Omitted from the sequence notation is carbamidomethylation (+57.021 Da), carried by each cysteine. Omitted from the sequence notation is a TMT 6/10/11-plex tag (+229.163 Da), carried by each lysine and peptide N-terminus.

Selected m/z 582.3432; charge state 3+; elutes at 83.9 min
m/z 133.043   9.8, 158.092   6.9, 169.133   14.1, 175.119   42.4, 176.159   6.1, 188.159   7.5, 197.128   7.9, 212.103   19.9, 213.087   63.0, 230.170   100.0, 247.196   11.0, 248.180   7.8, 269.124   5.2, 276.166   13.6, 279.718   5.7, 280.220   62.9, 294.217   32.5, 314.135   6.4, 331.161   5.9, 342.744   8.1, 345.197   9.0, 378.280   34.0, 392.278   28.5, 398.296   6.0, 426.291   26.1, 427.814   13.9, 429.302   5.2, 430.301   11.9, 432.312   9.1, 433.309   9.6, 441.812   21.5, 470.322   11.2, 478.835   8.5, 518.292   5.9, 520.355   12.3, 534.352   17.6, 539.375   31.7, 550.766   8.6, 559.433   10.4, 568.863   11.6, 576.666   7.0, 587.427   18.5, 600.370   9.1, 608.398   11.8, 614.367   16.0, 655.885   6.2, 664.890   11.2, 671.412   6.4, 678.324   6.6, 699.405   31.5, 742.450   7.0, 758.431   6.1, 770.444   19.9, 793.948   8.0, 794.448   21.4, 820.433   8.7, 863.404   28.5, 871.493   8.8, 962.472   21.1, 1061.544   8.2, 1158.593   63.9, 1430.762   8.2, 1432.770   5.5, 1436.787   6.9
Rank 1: KPVVGQCTIER
Certainty: 99%
Also possible: none found
Molecular formula: C70[13C]8H135N19[15N]2O21S | Calculated monoisotopic mass: 1744.0071 Da | Source protein: Myoferlin (MYOF, Q9NZM1) | Protein's organism: Homo sapiens | Neutral mass: 1744.008 Da | Residues the ladder does not order: I9-E10
Marked peaks: 133.043 = imm C(cam), 158.092 = y1-NH3, 175.119 = y1, 230.170 = whole tag, 294.217 = b1++, 342.744 = b2++, 392.278 = b3++, 441.812 = b4++, 470.322 = b5++, 518.292 = y4, 534.352 = b6++, 559.433 = a1, 576.666 = prec-NH3+++, 587.427 = b1, 614.367 = b7++, 655.885 = b8-H2O++, 664.890 = b8++, 678.324 = y5, 863.404 = y7, 962.472 = y8, 1061.544 = y9, 1158.593 = y10

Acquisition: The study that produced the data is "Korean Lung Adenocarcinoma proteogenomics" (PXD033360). Organism: Homo sapiens. Sample conditions: material: lung tissue; clinical group: never-smoker lung adenocarcinoma without EGFR or ALK alteration; extract: tryptic peptides, high-pH reversed-phase fraction, global proteome; fraction: 12. The peptides result from digestion with trypsin. Note that the data were acquired on Q Exactive with HCD fragmentation.